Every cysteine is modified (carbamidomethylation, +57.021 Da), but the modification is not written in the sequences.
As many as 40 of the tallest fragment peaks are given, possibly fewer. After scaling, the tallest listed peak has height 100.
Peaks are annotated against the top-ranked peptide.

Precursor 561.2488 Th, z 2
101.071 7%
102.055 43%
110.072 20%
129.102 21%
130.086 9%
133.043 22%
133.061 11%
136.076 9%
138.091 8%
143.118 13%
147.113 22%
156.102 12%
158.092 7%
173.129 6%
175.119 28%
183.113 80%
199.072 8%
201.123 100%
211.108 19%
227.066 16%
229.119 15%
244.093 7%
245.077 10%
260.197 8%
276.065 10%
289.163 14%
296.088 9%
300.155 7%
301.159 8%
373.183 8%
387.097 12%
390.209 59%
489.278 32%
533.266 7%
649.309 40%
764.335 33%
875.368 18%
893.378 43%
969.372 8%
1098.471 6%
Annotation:
- 201.123: a2
- 390.209: y3
- 102.055: a1
- 893.378: y7
- 649.309: y5
- 764.335: y6
- 489.278: y4
- 175.119: y1
- 133.043: imm C(cam)
- 211.108: b2-18
- 875.368: y7-18
- 227.066: ED-18 internal
- 229.119: b2
- 289.163: y2
- 276.065: DC internal
- 245.077: ED internal
- 373.183: y3-17
- 158.092: y1-17
Potential peptides:
#1 EVEDCVTNR - 0.99
Modifications: only the fixed ones | Intensity explained: 63% | Source protein: Complement component C8 beta chain (C8b, P55314) | Position in protein: 105-113 | Residues the ladder does not order: E1-V2

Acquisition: The biological material was derived from Rattus norvegicus. Experimental condition: method: nanoLC-MS/MS, data-dependent acquisition, label-free. The sample was digested using trypsin.